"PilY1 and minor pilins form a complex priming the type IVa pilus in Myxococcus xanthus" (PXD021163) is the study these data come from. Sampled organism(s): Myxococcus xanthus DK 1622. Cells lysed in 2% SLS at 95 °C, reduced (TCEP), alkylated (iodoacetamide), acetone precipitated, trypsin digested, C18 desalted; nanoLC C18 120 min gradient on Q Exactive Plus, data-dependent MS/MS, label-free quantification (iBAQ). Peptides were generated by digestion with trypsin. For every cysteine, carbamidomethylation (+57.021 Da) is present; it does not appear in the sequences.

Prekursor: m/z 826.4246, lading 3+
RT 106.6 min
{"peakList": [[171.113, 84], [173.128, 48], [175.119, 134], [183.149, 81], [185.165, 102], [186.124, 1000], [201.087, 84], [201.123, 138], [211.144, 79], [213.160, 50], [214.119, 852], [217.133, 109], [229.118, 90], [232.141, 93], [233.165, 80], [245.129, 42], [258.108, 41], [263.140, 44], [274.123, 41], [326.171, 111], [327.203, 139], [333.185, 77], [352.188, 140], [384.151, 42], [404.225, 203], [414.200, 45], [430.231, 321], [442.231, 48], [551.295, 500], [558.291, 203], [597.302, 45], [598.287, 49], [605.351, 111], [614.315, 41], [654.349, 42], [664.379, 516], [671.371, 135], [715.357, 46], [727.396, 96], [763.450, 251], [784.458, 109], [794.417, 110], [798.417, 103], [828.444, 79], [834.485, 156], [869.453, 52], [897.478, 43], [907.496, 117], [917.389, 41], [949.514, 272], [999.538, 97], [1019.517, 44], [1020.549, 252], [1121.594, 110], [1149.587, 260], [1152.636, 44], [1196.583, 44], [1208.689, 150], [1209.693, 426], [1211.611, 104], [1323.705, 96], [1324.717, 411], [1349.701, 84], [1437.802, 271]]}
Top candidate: AEGGVSLLTGGGETVEADAVLFATGR, 99%
Mods: none; Explained intensity: 32%; Bonds covered: 18 of 25; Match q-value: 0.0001
Peak identities: y_6 = 664.379 | y_5 = 551.295 | y_9 = 949.514 | y_11 = 1149.587 | y_10 = 1020.549 | y_7 = 763.450 | y_4 = 404.225 | y_8 = 834.485 | y_1 = 175.119 | b_8 = 727.396 | y_2 = 232.141 | b_2 = 201.087 | y_13 = 1349.701 | b_9 = 828.444 | y_3 = 333.185 | b_5 = 414.200 | b_3 = 258.108 | b_7 = 614.315
Probably mixed in: NVIDPLDVILGAPADK, 2+, precursor 825.46. Ions: b_2 = 214.119 | b_3 = 327.203 | y_4 = 430.231 | b_4 = 442.231 | y_6 = 558.291 | y_7 = 671.371 | y_8 = 784.458 | y_12 = 1208.689